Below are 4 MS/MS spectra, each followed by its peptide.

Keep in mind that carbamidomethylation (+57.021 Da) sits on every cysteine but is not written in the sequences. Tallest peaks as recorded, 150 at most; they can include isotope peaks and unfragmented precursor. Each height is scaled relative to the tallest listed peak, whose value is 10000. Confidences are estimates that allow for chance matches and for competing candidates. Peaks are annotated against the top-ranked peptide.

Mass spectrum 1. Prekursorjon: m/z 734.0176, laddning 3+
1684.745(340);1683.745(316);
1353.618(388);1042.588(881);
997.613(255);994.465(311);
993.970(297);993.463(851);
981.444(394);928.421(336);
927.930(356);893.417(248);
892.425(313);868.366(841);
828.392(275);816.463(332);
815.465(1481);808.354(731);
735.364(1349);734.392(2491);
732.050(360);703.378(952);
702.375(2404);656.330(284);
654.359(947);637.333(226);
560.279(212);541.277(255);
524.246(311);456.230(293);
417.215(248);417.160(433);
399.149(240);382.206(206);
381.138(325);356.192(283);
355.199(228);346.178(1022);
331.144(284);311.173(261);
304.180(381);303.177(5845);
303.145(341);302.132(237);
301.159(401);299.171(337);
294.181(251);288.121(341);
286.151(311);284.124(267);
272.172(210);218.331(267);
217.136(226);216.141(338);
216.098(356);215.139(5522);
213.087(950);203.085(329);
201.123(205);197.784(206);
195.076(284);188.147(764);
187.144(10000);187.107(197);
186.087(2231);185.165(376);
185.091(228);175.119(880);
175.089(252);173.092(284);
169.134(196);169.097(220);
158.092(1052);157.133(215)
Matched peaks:
  158.092 y1-NH3
  175.089 internal-MA-CO
  175.119 y1
  187.144 a2
  188.147 a2 iso1
  201.123 internal-SI
  203.085 internal-MA
  215.139 b2
  216.098 internal-QS
  216.141 b2 iso1
  286.151 y2-NH3
  303.177 y2
  304.180 y2 iso1
  331.144 internal-MAQ
  346.178 b3
  417.215 b4
  808.354 y6
  828.392 y14^2
  892.425 y15^2
  927.930 y16^2
  993.463 y17^2
  993.970 y17^2 iso1
  994.465 y17^2 iso2
Proposed sequence: TLMAQSIYGGRVDNEFDQR (confidence 0.90)
Mass error: -3.1 ppm
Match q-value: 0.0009
Protein: Cytoplasmic dynein 1 heavy chain 1 (DYNC1H1, Q14204)

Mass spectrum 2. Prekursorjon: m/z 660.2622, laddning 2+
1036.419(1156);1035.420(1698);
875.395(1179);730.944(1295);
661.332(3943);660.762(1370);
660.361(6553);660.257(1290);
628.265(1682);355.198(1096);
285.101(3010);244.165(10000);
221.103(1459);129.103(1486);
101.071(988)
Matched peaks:
  101.071 immonium Q
  129.103 y1-H2O
  221.103 b2-CH4SO
  244.165 y2
  285.101 b2
  355.198 y3-NH3
  628.265 p-CH4SO^2
  875.395 y7
  1035.420 y8
  1036.419 y8 iso1
Proposed sequence: M(ox)HCCDEVQPK (confidence 0.90)
Mass error: -0.4 ppm
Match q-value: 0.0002
Protein: DNA replication licensing factor MCM6 (MCM6, Q14566)

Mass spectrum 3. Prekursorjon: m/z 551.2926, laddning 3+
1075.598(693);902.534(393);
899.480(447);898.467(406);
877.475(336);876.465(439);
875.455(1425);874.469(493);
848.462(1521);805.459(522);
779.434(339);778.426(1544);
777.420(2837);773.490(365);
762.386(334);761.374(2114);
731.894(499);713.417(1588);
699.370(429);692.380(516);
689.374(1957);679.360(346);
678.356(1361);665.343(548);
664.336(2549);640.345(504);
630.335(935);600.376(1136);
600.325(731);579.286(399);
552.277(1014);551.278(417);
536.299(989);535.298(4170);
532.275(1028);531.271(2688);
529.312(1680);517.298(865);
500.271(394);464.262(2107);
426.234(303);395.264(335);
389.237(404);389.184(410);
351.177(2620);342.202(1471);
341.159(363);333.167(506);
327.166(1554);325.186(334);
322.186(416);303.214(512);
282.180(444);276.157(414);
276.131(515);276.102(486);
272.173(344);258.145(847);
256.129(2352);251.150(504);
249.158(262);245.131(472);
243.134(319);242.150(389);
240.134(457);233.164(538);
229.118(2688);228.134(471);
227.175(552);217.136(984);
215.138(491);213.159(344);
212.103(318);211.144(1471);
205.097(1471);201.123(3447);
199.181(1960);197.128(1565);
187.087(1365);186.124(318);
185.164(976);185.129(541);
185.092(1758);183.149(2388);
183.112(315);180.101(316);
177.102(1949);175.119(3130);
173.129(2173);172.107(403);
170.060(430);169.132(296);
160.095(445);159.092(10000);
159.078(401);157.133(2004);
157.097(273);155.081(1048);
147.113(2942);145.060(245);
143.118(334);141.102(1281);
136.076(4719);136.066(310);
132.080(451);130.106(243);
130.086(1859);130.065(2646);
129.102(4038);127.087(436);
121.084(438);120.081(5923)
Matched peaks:
  129.102 y1-H2O
  130.086 y1-NH3
  130.106 y1-H2O iso1
  147.113 y1
  159.092 immonium W
  160.095 immonium W iso1
  186.124 a2
  258.145 y2-H2O
  276.157 y2
  282.180 internal-LAP
  322.186 internal-HLA
  333.167 b3-H2O
  341.159 internal-PGW
  351.177 b3
  389.184 internal-LM(ox)Q
  389.237 y3
  464.262 b4
  500.271 y4-NH3
  517.298 y4
  535.298 b5
  536.299 b5 iso1
  664.336 y5
  665.343 y5 iso1
  689.374 b7
  713.417 y6-CH4SO
  777.420 y6
  778.426 y6 iso1
  779.434 y6 iso2
  875.455 b8
  876.465 b8 iso1
  877.475 b8 iso2
Proposed sequence: NVHLAPGWLM(ox)QLEK (confidence 0.99)
Mass error: +0.5 ppm
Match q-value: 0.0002
Protein: Cytoplasmic dynein 1 heavy chain 1 (DYNC1H1, Q14204)

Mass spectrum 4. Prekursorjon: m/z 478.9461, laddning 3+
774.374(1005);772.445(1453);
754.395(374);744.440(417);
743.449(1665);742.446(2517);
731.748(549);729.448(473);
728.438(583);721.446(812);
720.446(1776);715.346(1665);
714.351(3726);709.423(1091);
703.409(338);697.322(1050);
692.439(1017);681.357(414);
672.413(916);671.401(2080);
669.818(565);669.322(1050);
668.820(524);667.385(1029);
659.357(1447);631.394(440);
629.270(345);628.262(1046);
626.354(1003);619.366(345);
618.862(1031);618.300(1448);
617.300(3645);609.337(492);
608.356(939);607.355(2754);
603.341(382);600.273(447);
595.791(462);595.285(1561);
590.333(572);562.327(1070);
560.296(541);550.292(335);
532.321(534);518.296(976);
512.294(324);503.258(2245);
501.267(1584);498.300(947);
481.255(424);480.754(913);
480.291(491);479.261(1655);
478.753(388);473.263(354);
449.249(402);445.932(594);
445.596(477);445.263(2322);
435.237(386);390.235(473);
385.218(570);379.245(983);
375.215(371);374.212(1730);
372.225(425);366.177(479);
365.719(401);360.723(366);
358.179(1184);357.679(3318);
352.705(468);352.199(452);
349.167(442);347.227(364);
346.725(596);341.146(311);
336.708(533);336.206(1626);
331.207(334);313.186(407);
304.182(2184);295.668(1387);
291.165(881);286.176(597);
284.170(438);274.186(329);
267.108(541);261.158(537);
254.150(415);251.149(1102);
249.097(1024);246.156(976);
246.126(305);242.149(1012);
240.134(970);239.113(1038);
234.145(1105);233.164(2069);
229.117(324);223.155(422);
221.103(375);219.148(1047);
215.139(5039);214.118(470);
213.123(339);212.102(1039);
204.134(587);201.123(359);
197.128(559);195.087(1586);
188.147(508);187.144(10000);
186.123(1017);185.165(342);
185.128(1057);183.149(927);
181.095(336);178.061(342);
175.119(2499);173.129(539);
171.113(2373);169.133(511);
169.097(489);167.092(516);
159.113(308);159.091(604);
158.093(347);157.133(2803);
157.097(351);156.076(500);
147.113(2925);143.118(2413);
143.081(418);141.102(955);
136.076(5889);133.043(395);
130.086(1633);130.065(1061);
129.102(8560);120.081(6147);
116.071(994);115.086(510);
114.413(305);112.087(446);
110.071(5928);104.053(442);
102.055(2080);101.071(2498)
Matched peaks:
  110.071 immonium H
  112.087 immonium R-NH3
  129.102 y1-H2O
  130.086 y1-NH3
  133.043 immonium C(cam)
  147.113 y1
  171.113 a2
  181.095 b2-H2O
  375.215 y9^3
  445.263 y11^3
  445.596 y11^3 iso1
  445.932 y11^3 iso2
  473.263 p-NH3^3
  518.296 b9^2
  550.292 b5
  560.296 y4
  562.327 y9^2
  618.862 y10^2
  619.366 y10^2 iso1
  659.357 y5
  667.385 y11^2
  772.445 y6
Proposed sequence: TPITHILVCRPK (confidence 0.90)
Mass error: -0.8 ppm
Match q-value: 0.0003
Protein: Polycomb protein SUZ12 (SUZ12, Q15022)

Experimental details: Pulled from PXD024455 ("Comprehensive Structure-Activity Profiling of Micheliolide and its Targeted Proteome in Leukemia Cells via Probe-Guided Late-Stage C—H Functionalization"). Sample: Homo sapiens. Sample details: strain: M9-ENL1; material: cell lysate; extract: neutravidin pull-down with biotinylated micheliolide probe. Proteins were proteolysed with trypsin. Peptides were fragmented with HCD and the spectra were recorded on Q Exactive Plus.